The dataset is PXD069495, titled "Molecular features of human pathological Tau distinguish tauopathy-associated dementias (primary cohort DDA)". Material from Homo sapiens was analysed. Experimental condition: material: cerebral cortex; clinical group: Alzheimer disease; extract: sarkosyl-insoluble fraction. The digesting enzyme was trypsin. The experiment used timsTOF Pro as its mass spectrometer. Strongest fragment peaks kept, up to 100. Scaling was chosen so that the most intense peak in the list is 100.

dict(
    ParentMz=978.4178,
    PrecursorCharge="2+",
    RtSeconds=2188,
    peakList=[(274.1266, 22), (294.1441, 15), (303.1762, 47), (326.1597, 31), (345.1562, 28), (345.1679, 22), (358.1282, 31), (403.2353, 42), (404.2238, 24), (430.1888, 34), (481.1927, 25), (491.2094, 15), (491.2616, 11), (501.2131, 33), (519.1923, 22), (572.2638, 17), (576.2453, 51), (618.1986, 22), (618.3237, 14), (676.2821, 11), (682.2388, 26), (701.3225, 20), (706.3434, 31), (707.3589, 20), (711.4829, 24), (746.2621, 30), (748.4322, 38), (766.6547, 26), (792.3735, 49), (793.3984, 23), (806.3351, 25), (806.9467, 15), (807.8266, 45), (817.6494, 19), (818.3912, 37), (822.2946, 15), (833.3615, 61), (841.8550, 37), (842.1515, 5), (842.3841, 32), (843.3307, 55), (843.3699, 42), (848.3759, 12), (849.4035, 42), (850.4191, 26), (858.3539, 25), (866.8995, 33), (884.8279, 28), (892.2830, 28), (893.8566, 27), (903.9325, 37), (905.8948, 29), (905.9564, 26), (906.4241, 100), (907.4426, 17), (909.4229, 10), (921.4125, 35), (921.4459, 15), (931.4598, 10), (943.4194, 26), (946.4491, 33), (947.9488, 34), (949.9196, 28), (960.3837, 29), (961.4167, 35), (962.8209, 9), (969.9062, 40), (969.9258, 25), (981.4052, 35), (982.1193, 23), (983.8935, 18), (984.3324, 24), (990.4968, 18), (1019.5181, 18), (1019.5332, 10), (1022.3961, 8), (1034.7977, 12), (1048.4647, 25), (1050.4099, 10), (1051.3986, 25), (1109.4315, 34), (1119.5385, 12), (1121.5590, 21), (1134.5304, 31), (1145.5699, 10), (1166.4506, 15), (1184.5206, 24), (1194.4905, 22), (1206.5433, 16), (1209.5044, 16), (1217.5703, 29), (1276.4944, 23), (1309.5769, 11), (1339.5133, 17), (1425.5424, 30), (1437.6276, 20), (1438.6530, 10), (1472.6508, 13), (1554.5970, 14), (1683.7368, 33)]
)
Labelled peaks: y3 (403.2353); y6 (618.3237); y8 (792.3735); y9 (849.4035); y10 (906.4241); y11 (1019.5181); y12 (1134.5304); y14 (1437.6276); y15++ (806.3351); y16++ (841.8550); b2 (274.1266); b3 (345.1562); b6 (822.2946); b8 (1050.4099); b13 (1425.5424); y16-NH3++ (833.3615); precursor-NH3++ (969.9062)
Call: C[Propionamide]VAC[Propionamide]EC[Propionamide]DLGGSSSGAEVR
Confidence in the match: 99%
Next best: none close
Error: +1.4 ppm
Cleavages seen: 11 of 17
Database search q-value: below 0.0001
Source protein: LIM domain only protein 7 (LMO7, Q8WWI1)
Taxon: Homo sapiens